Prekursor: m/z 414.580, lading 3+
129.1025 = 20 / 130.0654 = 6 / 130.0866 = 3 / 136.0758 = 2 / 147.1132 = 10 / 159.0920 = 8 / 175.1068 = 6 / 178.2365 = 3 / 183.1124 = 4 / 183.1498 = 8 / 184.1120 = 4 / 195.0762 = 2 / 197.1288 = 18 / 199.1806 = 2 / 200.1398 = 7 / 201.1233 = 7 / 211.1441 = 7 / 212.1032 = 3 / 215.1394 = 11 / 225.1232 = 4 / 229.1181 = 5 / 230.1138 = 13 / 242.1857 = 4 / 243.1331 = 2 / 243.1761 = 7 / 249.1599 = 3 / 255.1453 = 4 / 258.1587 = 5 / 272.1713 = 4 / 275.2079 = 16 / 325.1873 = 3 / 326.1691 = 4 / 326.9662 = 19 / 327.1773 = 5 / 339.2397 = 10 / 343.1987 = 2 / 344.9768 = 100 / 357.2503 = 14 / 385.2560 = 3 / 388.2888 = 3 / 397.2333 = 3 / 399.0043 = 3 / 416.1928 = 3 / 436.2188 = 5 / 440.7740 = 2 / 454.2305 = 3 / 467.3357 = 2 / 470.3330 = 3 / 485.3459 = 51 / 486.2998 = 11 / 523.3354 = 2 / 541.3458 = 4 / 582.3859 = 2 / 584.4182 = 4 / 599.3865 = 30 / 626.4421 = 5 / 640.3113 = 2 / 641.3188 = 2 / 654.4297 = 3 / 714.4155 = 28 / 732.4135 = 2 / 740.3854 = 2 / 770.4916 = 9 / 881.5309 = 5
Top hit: ELTQWVPLKK
Posterior probability: 0.99
Not ruled out: none found
Theoretical neutral mass: 1240.7180 Da
Matched intensity: 33%
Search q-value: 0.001
Measured neutral mass: 1240.718 Da
Order not fixed by the main ion series: E1-L2, T3-Q4
Assigned peaks: 129.1025 -> y1-H2O+; 130.0866 -> y1-NH3+; 147.1132 -> y1+; 159.0920 -> imm W; 215.1394 -> a2+; 225.1232 -> b2-H2O+; 243.1331 -> b2+; 243.1761 -> y4++; 275.2079 -> y2+; 325.1873 -> internal-LTQ-H2O; 326.1691 -> b3-H2O+; 339.2397 -> internal-PLK; 343.1987 -> internal-LTQ; 388.2888 -> y3+; 416.1928 -> internal-TQW; 454.2305 -> b4-H2O+; 467.3357 -> y4-H2O+; 485.3459 -> y4+; 584.4182 -> y5+; 640.3113 -> b5-H2O+; 770.4916 -> y6+; 881.5309 -> y7-NH3+

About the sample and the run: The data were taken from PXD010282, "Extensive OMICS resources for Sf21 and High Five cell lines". The study covers Spodoptera frugiperda and Trichoplusia ni. Sample conditions: strain: High Five; material: cells; extract: tryptic peptides, high pH reversed-phase prefractionated; method: MaxQuant Andromeda peak list, HCD FTMS. The protease used was trypsin. Where isotope peaks gave a fragment's charge, it was converted to its singly charged m/z.